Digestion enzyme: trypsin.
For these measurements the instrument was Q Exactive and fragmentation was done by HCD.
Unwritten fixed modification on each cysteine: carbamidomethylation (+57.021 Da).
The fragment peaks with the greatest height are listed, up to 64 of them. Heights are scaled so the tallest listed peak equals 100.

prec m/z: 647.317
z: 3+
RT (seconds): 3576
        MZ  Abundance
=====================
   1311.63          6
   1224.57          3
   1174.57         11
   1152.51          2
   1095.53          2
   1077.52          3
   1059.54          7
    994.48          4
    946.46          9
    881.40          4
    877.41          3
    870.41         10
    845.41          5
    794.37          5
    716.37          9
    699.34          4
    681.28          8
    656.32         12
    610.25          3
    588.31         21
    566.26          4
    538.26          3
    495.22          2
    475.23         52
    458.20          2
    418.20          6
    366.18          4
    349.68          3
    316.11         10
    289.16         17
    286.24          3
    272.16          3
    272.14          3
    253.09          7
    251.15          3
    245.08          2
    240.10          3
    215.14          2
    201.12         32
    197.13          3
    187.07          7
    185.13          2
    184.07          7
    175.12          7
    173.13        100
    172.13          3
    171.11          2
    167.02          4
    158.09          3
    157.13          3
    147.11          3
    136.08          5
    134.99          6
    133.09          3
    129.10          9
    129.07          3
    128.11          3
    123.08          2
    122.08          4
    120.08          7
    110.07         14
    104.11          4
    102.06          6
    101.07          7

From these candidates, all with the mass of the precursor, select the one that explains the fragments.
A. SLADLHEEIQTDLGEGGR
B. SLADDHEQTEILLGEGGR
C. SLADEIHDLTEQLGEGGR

C. The matched b and y ions number 9 for A, 8 for B and 19 for C.

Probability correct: 99%
Matched peaks:
173.13  a2
475.23  y5
201.12  b2
588.31  y6
289.16  y3
110.07  imm. H
656.32  y12++
1174.57  y11
870.41  y16++
316.11  int ADE
716.37  y7
946.46  y9
1059.54  y10
175.12  y1
253.09  int HD
187.07  int AD
101.07  imm. Q
102.06  imm. E
1311.63  y12
418.20  y4
845.41  y8
366.18  int IHD
699.34  y7-NH3
881.40  b8
994.48  b9
272.14  y3-NH3
272.16  b3
158.09  y1-NH3
157.13  int LA-CO
349.68  y7-H2O++
1077.52  b10-H2O
1224.57  b11
197.13  int LT-H2O
251.15  int IH
495.22  int DEIH
1095.53  b10
245.08  int DE
171.11  int LG
215.14  int LT
458.20  y5-NH3
185.13  int LA